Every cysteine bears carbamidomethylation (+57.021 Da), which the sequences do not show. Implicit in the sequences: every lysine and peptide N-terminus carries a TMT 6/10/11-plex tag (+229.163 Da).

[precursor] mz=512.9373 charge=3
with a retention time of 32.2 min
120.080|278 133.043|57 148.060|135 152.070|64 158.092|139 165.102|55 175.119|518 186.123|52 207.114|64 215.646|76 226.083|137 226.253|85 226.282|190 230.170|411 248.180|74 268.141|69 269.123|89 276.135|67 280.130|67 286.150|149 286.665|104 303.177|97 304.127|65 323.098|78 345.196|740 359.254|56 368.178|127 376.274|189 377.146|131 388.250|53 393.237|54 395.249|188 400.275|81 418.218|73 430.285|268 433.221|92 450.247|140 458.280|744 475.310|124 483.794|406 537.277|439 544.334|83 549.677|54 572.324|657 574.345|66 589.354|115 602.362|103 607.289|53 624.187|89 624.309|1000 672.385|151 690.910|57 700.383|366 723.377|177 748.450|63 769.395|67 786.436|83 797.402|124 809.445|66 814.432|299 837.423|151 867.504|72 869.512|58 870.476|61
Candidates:
1. DLNQNVSSFQR (99%)
Calculated mass: 1535.7895 Da
Error: +0.4 ppm
Intensity explained: 64%
Bond coverage: 10 of 10
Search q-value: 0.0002
Fragment annotation: 120.08 imm. F; 158.09 y1-NH3; 175.12 y1; 230.17 cleaved tag; 276.14 internal FQ; 286.15 y2-NH3; 303.18 y2; 345.20 b1; 430.29 a2; 433.22 y3-NH3; 450.25 y3; 458.28 b2; 537.28 y4; 572.32 b3; 607.29 y5-NH3; 624.31 y5; 672.39 a4; 700.38 b4; 723.38 y6; 797.40 b5-NH3; 814.43 b5; 837.42 y7

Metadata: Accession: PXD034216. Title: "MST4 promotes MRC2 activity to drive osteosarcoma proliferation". The sample was obtained from Homo sapiens. The study examines how the kinase MST4 drives osteosarcoma cell proliferation. SaOS-2 osteosarcoma cells overexpressing MST4 were compared with empty-vector control cells (three dish replicates each) by TMT-labelled quantitative proteomics, with follow-up PRM validation and siRNA knockdown of candidate proteins. Recorded for this sample: strain: SaOS-2; material: osteosarcoma cells; tmt mix: MST4 overexpression and empty vector control, three replicates each. The digestion used trypsin. Mass spectrometer: Orbitrap Fusion. Fragmentation method: HCD.